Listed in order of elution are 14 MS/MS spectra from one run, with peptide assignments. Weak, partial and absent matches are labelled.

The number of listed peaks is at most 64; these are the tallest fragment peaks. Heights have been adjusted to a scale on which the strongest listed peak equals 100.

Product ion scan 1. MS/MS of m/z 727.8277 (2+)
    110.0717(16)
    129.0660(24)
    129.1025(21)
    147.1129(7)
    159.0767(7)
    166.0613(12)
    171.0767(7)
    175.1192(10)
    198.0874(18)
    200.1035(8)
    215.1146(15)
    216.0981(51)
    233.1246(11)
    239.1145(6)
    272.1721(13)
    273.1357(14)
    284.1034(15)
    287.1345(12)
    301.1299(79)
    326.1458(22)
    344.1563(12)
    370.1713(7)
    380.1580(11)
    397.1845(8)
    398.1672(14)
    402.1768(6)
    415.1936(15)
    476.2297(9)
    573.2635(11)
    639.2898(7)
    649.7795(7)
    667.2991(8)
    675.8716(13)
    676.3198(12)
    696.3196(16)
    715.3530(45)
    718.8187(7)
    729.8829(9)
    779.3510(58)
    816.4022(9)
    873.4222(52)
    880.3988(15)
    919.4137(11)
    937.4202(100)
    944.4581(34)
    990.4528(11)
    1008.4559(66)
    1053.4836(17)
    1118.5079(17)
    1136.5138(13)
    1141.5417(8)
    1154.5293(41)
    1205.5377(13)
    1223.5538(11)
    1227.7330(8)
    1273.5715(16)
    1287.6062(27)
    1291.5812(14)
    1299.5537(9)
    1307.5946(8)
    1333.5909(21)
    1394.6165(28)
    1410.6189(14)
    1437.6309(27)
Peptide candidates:
* YHTIN(-17.03)GHNC(+57.02)EVK | long shot, 20%
* YHTINGHN(-17.03)C(+57.02)EVK | long shot, 20%
The fragments leave the site open.
Precursor neutral mass: 1453.641 Da
Labelled peaks, taking the likeliest candidate: {"110.0717": "imm H", "129.1025": "y1-H2O", "147.1129": "y1", "273.1357": "a2", "301.1299": "b2", "326.1458": "b6-H2O++", "402.1768": "b3", "718.8187": "prec-H2O++", "1053.4836": "y9", "1136.5138": "y10-H2O", "1154.5293": "y10", "1273.5715": "y11-H2O", "1291.5812": "y11"}

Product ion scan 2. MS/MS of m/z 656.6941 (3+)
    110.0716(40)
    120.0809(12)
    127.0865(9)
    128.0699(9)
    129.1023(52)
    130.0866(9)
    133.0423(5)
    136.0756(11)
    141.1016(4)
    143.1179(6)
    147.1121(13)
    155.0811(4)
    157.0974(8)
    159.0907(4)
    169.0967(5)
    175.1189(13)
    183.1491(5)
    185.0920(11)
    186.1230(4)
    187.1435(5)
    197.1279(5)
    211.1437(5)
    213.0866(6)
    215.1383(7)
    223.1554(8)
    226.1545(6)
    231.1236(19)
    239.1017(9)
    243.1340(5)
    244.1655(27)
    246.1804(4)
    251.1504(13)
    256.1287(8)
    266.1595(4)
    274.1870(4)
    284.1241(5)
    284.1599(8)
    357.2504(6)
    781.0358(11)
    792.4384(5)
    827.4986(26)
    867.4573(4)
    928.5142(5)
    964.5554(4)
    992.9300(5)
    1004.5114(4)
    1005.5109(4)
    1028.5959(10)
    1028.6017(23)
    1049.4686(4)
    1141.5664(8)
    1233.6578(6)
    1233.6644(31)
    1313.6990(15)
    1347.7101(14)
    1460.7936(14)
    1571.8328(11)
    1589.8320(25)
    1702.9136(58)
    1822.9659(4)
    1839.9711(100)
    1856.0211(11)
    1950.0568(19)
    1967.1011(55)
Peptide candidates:
* KHLEINPD(+57.02)HPIVETLR | toss-up, 55%
* KHLEINPDH(+57.02)PIVETLR | long shot, 10%
* KHLE(+57.02)INPDHPIVETLR | long shot, 5%
The fragments leave the site open.
Precursor neutral mass: 1967.060 Da
Labelled peaks, taking the likeliest candidate: {"110.0716": "imm H", "175.1189": "y1", "186.1230": "y3-H2O++", "266.1595": "b2", "827.4986": "y7", "964.5554": "y8", "1004.5114": "b8", "1005.5109": "b8 M+1", "1141.5664": "b9", "1233.6578": "y10", "1347.7101": "y11", "1460.7936": "y12", "1571.8328": "y13-H2O", "1589.8320": "y13", "1702.9136": "y14", "1822.9659": "y15-NH3", "1839.9711": "y15"}

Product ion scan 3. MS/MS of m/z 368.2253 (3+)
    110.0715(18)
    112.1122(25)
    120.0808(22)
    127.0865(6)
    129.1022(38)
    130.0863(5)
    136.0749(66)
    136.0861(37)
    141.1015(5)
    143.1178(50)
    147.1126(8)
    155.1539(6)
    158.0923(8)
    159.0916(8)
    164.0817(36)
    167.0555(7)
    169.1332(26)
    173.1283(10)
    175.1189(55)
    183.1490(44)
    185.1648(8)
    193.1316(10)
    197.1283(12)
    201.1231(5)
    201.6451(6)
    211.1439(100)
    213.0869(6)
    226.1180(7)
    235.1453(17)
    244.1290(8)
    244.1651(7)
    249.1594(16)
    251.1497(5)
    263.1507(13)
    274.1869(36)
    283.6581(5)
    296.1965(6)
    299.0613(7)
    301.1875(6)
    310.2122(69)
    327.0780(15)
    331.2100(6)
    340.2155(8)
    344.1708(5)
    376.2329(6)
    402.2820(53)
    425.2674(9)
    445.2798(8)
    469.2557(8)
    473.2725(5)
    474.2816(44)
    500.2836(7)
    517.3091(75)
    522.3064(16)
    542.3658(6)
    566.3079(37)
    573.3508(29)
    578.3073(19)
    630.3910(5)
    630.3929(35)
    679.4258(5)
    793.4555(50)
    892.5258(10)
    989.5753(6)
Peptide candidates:
* (+26.02)-LAVYIDKVR | very likely, 90%
Matched intensity: 52%
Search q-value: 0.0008
Precursor neutral mass: 1101.654 Da
Labelled peaks: {"112.1122": "a1", "136.0749": "imm Y", "158.0923": "y1-NH3", "175.1189": "y1", "183.1490": "a2", "193.1316": "b2-H2O", "201.6451": "y3++", "211.1439": "b2", "244.1290": "int DK", "274.1869": "y2", "310.2122": "b3", "402.2820": "y3", "445.2798": "a4", "473.2725": "b4", "500.2836": "y4-NH3", "517.3091": "y4", "630.3929": "y5", "793.4555": "y6", "892.5258": "y7"}

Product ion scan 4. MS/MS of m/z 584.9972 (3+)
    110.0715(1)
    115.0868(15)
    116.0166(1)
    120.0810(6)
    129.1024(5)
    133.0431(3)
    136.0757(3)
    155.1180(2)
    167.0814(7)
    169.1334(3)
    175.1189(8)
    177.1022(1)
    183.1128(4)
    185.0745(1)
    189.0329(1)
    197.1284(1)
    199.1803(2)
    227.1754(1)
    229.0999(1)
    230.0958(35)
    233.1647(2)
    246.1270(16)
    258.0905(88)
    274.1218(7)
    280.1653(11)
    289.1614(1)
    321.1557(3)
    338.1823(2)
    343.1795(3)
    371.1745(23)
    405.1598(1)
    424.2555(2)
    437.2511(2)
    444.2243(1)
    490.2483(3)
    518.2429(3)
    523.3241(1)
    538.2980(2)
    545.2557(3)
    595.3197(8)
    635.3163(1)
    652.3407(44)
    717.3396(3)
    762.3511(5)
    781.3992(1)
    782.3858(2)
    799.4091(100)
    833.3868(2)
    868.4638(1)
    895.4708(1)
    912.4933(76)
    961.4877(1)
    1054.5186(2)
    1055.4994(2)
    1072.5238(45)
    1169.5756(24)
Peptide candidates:
* (+26.02)-VGLQVVAVKAPGFGDNR | long shot, 35%
Precursor neutral mass: 1751.970 Da
Labelled peaks: {"120.0810": "imm F", "155.1180": "a2", "175.1189": "y1", "183.1128": "b2", "289.1614": "y2", "424.2555": "b4", "523.3241": "b5", "762.3511": "y7", "833.3868": "y8", "961.4877": "y9"}

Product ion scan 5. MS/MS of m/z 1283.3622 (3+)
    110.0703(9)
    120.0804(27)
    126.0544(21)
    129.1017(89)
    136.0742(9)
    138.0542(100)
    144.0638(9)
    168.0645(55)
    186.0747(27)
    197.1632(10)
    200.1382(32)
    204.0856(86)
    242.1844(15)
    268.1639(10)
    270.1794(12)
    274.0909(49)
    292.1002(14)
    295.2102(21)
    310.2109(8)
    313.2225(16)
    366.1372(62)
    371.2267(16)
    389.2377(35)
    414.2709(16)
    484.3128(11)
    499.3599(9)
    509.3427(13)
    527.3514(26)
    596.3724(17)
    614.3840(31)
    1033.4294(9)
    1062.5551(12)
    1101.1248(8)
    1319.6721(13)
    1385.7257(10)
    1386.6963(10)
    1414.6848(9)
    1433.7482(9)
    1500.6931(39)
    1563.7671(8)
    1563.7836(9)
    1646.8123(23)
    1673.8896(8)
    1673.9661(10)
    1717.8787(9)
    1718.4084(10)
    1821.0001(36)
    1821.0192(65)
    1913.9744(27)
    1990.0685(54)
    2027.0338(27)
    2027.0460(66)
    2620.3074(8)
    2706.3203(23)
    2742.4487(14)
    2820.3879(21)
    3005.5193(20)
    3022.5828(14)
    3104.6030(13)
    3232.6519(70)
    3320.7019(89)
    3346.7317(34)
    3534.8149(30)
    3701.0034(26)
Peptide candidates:
* AKLTISPDYAYGATGHPGIIPPHATLVFDVELLKLE as its M+1 isotope | very likely, 90%
Matched intensity: 43%
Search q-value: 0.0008
Precursor neutral mass: 3847.065 Da (M+1 peak)
Labelled peaks: {"110.0703": "imm H", "120.0804": "imm F", "136.0742": "imm Y", "200.1382": "b2", "242.1844": "int KL", "268.1639": "int PGI", "295.2102": "b3-H2O", "313.2225": "b3", "371.2267": "y3-H2O", "389.2377": "y3", "414.2709": "b4", "484.3128": "y4-H2O", "499.3599": "a5", "509.3427": "b5-H2O", "527.3514": "b5", "596.3724": "b6-H2O", "614.3840": "b6", "1062.5551": "b21++", "1101.1248": "y20++", "1385.7257": "y26-NH3++", "1646.8123": "b16", "1821.0192": "y16", "1913.9744": "b19", "2027.0460": "b20", "2742.4487": "b27", "3232.6519": "b31", "3320.7019": "y31", "3534.8149": "y33"}

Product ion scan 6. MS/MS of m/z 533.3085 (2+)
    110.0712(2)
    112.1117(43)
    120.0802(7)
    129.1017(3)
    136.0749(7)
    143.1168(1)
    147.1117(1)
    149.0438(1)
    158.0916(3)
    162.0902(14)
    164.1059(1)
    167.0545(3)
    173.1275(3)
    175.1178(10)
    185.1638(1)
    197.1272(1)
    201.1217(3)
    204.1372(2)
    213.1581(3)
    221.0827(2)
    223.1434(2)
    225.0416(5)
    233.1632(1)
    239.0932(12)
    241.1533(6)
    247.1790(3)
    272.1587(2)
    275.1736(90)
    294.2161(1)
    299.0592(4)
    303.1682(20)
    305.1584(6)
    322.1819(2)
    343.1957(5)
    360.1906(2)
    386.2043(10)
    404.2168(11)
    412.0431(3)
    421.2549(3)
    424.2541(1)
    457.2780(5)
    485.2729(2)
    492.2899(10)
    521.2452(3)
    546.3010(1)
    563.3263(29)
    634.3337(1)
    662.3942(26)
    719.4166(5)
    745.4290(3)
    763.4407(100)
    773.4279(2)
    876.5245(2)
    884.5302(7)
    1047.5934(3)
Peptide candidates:
* (+26.02)-YLTVAAVFR | very likely, 85%
Matched intensity: 74%
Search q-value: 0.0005
Precursor neutral mass: 1064.602 Da
Labelled peaks: {"120.0802": "imm F", "136.0749": "imm Y", "158.0916": "y1-NH3", "162.0902": "a1", "173.1275": "int TV-CO", "175.1178": "y1", "201.1217": "int TV", "272.1587": "int TVA", "275.1736": "a2", "303.1682": "b2", "305.1584": "y2-NH3", "322.1819": "y2", "343.1957": "int TVAA", "386.2043": "b3-H2O", "404.2168": "b3", "421.2549": "y3", "485.2729": "b4-H2O", "492.2899": "y4", "546.3010": "y5-NH3", "563.3263": "y5", "662.3942": "y6", "745.4290": "y7-H2O", "763.4407": "y7", "876.5245": "y8"}

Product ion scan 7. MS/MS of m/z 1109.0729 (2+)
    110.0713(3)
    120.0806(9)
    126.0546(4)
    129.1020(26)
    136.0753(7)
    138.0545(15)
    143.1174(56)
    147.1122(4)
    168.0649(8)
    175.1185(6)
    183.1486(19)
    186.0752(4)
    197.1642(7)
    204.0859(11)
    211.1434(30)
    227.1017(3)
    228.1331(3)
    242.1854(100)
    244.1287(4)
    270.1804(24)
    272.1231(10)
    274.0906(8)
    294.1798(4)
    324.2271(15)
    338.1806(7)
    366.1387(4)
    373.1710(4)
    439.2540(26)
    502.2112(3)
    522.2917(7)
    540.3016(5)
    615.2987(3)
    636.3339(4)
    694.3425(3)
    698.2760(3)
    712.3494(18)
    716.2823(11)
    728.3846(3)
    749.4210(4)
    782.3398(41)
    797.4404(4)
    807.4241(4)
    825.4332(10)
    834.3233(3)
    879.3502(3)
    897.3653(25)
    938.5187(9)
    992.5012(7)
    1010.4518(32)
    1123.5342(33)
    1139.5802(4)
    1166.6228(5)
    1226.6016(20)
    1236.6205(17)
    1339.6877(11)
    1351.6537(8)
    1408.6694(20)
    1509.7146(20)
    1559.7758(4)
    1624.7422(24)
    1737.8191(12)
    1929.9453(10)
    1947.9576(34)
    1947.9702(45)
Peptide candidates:
* (+57.02)-LVPLLDTGDIIIDGGNSEYR | likely, 70%
Precursor neutral mass: 2216.131 Da
Labelled peaks: {"136.0753": "imm Y", "143.1174": "a1", "175.1185": "y1", "183.1486": "int PL-CO", "211.1434": "int PL", "242.1854": "a2", "270.1804": "b2", "324.2271": "int PLL", "338.1806": "y2", "439.2540": "int PLLD", "540.3016": "int PLLDT", "782.3398": "y7", "879.3502": "y8-H2O", "897.3653": "y8", "1010.4518": "y9", "1123.5342": "y10", "1236.6205": "y11", "1351.6537": "y12", "1408.6694": "y13", "1509.7146": "y14", "1624.7422": "y15", "1737.8191": "y16", "1929.9453": "y18-H2O", "1947.9702": "y18"}

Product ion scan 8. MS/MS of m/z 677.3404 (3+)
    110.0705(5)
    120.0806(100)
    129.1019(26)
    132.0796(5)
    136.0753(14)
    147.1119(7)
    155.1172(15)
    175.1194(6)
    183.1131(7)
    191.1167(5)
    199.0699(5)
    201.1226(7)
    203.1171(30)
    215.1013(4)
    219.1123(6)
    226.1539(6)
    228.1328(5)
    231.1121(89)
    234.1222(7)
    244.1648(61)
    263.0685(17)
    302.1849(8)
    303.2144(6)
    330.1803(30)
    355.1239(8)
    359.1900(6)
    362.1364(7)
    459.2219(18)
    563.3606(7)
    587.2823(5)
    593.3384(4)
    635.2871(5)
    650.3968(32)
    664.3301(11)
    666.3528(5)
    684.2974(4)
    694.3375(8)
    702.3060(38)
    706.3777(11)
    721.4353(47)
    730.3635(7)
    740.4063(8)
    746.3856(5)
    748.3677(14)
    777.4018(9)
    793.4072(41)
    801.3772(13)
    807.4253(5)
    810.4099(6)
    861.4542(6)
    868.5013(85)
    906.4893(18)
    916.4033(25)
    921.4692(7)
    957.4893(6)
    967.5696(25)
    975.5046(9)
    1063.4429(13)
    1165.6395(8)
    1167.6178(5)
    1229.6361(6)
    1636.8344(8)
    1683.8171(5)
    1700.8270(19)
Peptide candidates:
* (+26.02)-FGVEQDVDM(+15.99)VFASFIRK | very likely, 90%
Matched intensity: 67%
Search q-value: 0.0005
Precursor neutral mass: 2028.999 Da
Labelled peaks: {"120.0806": "imm F", "129.1019": "y1-H2O", "147.1119": "y1", "191.1167": "int FA-CO", "203.1171": "a2", "215.1013": "int DV", "219.1123": "int FA", "231.1121": "b2", "263.0685": "int DM(+15.99)", "302.1849": "a3", "303.2144": "y2", "330.1803": "b3", "362.1364": "int VDM(+15.99)", "459.2219": "b4", "563.3606": "y4", "587.2823": "b5", "650.3968": "y5", "684.2974": "b6-H2O", "702.3060": "b6", "721.4353": "y6", "801.3772": "b7", "868.5013": "y7", "916.4033": "b8", "967.5696": "y8", "1063.4429": "b9", "1165.6395": "y10-CH4SO", "1229.6361": "y10", "1636.8344": "y14-CH4SO", "1683.8171": "y14-NH3", "1700.8270": "y14"}

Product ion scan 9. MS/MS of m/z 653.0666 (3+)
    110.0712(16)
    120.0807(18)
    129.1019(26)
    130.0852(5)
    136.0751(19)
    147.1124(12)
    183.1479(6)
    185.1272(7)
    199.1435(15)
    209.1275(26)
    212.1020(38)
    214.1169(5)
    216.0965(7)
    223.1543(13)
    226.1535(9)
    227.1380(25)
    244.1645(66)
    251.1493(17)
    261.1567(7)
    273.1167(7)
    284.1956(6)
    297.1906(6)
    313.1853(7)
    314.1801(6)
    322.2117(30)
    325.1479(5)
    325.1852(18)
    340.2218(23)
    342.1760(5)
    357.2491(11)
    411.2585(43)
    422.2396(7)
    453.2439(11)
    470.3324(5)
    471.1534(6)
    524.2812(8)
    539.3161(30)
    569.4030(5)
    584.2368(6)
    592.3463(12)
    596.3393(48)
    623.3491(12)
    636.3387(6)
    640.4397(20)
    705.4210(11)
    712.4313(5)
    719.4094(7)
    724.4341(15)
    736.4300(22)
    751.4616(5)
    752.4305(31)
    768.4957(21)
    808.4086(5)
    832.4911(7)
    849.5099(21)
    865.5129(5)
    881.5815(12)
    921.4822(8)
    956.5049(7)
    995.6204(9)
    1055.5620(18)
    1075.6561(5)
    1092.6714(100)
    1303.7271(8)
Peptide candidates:
* (+26.02)-VTIAQGGVLPNIQAVLLPK | very likely, 90%
Matched intensity: 72%
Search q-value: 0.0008
Precursor neutral mass: 1956.178 Da
Labelled peaks: {"129.1019": "y1-H2O", "130.0852": "y1-NH3", "147.1124": "y1", "185.1272": "int IA", "199.1435": "a2", "209.1275": "b2-H2O", "212.1020": "int PN", "214.1169": "int GGV", "226.1535": "y2-H2O", "227.1380": "b2", "244.1645": "y2", "284.1956": "int AVL", "313.1853": "int IAQ", "322.2117": "b3-H2O", "325.1852": "int LPN", "340.2218": "b3", "342.1760": "int QGGV", "357.2491": "y3", "411.2585": "b4", "453.2439": "int PNIQ", "470.3324": "y4", "524.2812": "int PNIQA", "539.3161": "b5", "569.4030": "y5", "596.3393": "b6", "623.3491": "int PNIQAV", "636.3387": "b7-NH3", "640.4397": "y6", "724.4341": "a8", "751.4616": "y7-NH3", "752.4305": "b8", "768.4957": "y7", "865.5129": "b9", "881.5815": "y8", "995.6204": "y9", "1075.6561": "y10-NH3", "1092.6714": "y10"}

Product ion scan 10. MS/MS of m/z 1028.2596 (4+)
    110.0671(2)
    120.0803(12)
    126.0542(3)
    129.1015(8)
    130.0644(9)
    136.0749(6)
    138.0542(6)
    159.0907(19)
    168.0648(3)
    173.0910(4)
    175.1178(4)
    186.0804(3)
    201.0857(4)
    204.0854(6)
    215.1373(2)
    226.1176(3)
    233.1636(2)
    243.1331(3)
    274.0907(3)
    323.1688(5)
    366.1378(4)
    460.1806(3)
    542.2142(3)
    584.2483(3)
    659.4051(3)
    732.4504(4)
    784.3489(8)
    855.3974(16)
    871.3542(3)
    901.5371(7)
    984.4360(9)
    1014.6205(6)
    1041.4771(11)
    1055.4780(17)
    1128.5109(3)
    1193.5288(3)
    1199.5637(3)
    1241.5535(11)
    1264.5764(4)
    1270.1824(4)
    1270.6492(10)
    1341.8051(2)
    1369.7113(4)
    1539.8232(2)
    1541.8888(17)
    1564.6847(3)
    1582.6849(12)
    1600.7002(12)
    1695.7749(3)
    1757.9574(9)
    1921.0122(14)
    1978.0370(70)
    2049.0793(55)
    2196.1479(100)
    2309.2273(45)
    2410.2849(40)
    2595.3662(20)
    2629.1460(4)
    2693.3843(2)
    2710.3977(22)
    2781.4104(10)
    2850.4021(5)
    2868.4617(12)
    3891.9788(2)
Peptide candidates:
* AEPPQC(+57.02)TSLAWSADGQTLFAGYTDNLVRVWQVTIGTR as its M+1 isotope | very likely, 90%
Matched intensity: 74%
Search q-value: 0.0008
Precursor neutral mass: 4109.009 Da (M+1 peak)
Labelled peaks: {"120.0803": "imm F", "136.0749": "imm Y", "159.0907": "imm W", "173.0910": "a2", "175.1178": "y1", "201.0857": "b2", "215.1373": "int TL", "226.1176": "int PQ", "323.1688": "int PPQ", "460.1806": "int WSAD", "584.2483": "int PPQC(+57.02)T", "871.3542": "b8", "984.4360": "b9", "1055.4780": "b10", "1241.5535": "b11", "1541.8888": "y13", "1757.9574": "y15", "1921.0122": "y16", "1978.0370": "y17", "2049.0793": "y18", "2196.1479": "y19", "2309.2273": "y20", "2410.2849": "y21", "2595.3662": "y23", "2693.3843": "y24-NH3", "2710.3977": "y24", "2781.4104": "y25", "2850.4021": "y26-H2O", "2868.4617": "y26"}

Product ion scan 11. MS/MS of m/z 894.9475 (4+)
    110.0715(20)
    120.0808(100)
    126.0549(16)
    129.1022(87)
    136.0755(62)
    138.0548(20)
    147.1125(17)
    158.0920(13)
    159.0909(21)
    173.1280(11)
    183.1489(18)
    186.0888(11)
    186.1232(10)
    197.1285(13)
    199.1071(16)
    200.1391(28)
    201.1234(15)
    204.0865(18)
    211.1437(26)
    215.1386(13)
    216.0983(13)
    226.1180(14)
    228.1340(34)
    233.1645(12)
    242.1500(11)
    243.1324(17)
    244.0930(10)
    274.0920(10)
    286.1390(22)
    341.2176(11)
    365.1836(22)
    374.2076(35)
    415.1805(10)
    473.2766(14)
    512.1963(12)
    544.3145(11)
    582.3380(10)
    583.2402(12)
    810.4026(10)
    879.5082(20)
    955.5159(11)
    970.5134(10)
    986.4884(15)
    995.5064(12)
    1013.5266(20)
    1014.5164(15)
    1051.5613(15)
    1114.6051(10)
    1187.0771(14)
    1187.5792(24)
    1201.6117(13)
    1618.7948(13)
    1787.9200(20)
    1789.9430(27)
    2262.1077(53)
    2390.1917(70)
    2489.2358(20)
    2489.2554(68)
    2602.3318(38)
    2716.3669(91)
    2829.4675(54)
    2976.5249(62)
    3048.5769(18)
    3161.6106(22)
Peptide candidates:
* GDLENAFLNLVQC(+57.02)IQNKPLYFADRLYDSMK as its M+1 isotope | very likely, 90%
Matched intensity: 69%
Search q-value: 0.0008
Precursor neutral mass: 3575.761 Da (M+1 peak)
Labelled peaks: {"120.0808": "imm F", "129.1022": "y1-H2O", "136.0755": "imm Y", "147.1125": "y1", "158.0920": "int NA-CO", "183.1489": "int PL-CO", "186.0888": "int NA", "200.1391": "int LN-CO", "211.1437": "int PL", "215.1386": "int LE-CO", "216.0983": "int EN-CO", "228.1340": "int LN", "242.1500": "int IQ", "243.1324": "int LE", "244.0930": "int EN", "286.1390": "b3", "341.2176": "int LNL", "365.1836": "y3", "374.2076": "int PLY", "415.1805": "b4", "512.1963": "b5-NH3", "583.2402": "b6-NH3", "986.4884": "y16-NH3++", "1051.5613": "y17++", "1187.0771": "y19-NH3++", "1187.5792": "y19-NH3++ M+1", "1618.7948": "y13", "2262.1077": "y18", "2390.1917": "y19", "2489.2358": "y20", "2602.3318": "y21", "2716.3669": "y22", "2829.4675": "y23", "2976.5249": "y24", "3161.6106": "y26"}

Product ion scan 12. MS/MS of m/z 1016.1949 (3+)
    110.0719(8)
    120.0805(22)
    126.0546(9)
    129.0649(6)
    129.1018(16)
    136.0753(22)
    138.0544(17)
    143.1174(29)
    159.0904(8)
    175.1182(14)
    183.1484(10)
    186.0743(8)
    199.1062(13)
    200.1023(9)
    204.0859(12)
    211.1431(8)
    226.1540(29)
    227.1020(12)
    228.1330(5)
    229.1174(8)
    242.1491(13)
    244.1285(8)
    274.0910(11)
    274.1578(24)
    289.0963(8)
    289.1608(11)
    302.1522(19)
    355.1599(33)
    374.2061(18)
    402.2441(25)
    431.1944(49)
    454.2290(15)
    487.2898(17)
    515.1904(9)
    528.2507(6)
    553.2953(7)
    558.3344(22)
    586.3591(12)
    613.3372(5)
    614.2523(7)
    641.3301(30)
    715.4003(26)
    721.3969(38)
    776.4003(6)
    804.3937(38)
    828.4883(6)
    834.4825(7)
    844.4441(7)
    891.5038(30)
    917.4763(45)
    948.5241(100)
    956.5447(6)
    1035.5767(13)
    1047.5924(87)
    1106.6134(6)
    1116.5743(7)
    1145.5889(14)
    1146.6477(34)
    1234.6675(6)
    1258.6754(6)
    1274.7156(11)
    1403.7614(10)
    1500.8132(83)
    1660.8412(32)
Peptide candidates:
* (+57.02)-LMEPIYLVEIQC(+57.02)PEQVVGGIYGVLNR | likely, 75%
Precursor neutral mass: 3045.563 Da
Labelled peaks: {"136.0753": "imm Y", "143.1174": "a1", "175.1182": "y1", "183.1484": "int PI-CO", "199.1062": "int EP-CO", "211.1431": "int PI", "227.1020": "int EP", "228.1330": "int QV", "229.1174": "int VE", "242.1491": "int IQ", "274.1578": "a2", "289.0963": "int QC(+57.02)", "289.1608": "y2", "302.1522": "b2", "355.1599": "int PEQ", "374.2061": "int PIY", "402.2441": "y3", "431.1944": "b3", "454.2290": "int PEQV", "487.2898": "int PIYL", "515.1904": "int QC(+57.02)PE", "528.2507": "b4", "553.2953": "int PEQVV", "558.3344": "y5", "586.3591": "int PIYLV", "613.3372": "a5", "641.3301": "b5", "715.4003": "int PIYLVE", "721.3969": "y6", "776.4003": "a6", "804.3937": "b6", "834.4825": "y7", "891.5038": "y8", "917.4763": "b7", "948.5241": "y9", "1047.5924": "y10", "1145.5889": "b9", "1258.6754": "b10", "1274.7156": "y12", "1403.7614": "y13", "1500.8132": "y14", "1660.8412": "y15"}

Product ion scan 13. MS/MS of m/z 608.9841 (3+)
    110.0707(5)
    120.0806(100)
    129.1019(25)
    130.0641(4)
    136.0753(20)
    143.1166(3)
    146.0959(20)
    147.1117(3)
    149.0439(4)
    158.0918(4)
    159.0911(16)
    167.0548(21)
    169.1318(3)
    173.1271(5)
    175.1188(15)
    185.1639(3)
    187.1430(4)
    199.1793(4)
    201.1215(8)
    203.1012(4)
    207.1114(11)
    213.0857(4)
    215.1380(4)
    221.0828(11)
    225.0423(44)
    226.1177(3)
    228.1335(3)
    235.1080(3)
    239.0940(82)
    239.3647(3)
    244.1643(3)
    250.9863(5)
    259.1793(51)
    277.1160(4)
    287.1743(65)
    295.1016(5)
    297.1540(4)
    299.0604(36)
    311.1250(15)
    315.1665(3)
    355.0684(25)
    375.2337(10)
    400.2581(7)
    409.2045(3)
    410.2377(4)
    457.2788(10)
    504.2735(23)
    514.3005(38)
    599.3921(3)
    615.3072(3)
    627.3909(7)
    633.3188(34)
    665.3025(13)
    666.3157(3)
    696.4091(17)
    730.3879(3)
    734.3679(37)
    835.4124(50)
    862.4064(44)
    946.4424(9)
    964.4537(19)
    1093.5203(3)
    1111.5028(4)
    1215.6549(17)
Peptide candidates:
* (+26.02)-LFIGGLSFETTEESLR | very likely, 90%
Matched intensity: 53%
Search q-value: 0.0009
Precursor neutral mass: 1823.930 Da
Labelled peaks: {"120.0806": "imm F", "158.0918": "y1-NH3", "173.1271": "int LS-CO", "175.1188": "y1", "201.1215": "int LS", "203.1012": "int TT", "207.1114": "int SF-CO", "228.1335": "int IGG", "235.1080": "int SF", "259.1793": "a2", "277.1160": "int FE", "287.1743": "b2", "315.1665": "int GGLS", "375.2337": "y3", "400.2581": "b3", "409.2045": "y7-H2O++", "457.2788": "b4", "504.2735": "y4", "514.3005": "b5", "615.3072": "y5-H2O", "633.3188": "y5", "696.4091": "b7-H2O", "734.3679": "y6", "835.4124": "y7", "946.4424": "y8-H2O", "964.4537": "y8", "1093.5203": "y9-H2O"}

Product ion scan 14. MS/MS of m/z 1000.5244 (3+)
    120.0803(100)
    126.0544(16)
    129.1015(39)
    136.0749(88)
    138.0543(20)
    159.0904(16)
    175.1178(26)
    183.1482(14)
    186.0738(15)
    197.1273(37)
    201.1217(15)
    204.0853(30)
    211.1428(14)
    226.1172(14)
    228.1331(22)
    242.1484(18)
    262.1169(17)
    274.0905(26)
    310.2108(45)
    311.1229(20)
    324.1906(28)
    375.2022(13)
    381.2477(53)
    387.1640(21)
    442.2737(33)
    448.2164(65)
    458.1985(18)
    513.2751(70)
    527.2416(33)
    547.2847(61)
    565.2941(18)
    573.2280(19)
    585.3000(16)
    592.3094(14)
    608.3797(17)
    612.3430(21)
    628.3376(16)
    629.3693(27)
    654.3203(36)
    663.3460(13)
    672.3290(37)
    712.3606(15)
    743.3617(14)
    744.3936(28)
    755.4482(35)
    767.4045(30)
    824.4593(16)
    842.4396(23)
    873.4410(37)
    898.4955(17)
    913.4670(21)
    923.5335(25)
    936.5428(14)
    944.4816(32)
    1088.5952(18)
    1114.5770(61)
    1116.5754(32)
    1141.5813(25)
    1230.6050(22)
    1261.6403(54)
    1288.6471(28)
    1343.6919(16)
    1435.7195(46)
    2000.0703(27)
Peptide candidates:
* (+26.02)-LGLALNFSVFYYEILNNPELAC(+57.02)TLAK | toss-up, 40%
Precursor neutral mass: 2998.551 Da
Labelled peaks: {"120.0803": "imm F", "129.1015": "y1-H2O", "136.0749": "imm Y", "197.1273": "b2", "201.1217": "y2-NH3", "242.1484": "int GLA", "310.2108": "b3", "375.2022": "int LNF", "381.2477": "b4", "448.2164": "int NFSV", "592.3094": "y5", "608.3797": "b6", "663.3460": "y6", "755.4482": "b7", "824.4593": "b8-H2O", "923.5335": "b9-H2O", "1116.5754": "y10", "1230.6050": "y11", "1343.6919": "y12"}

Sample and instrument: Sample: Homo sapiens. The study asks which proteins glioblastoma cells secrete under hypoxia in a PERK-dependent way. Conditioned serum-free media from LN308 cells were collected after 72 h under hypoxia or normoxia, with or without the PERK inhibitor GSK2606414, and analysed by label-free shotgun proteomics. Peptides were generated by digestion with trypsin. Acquired on Q Exactive.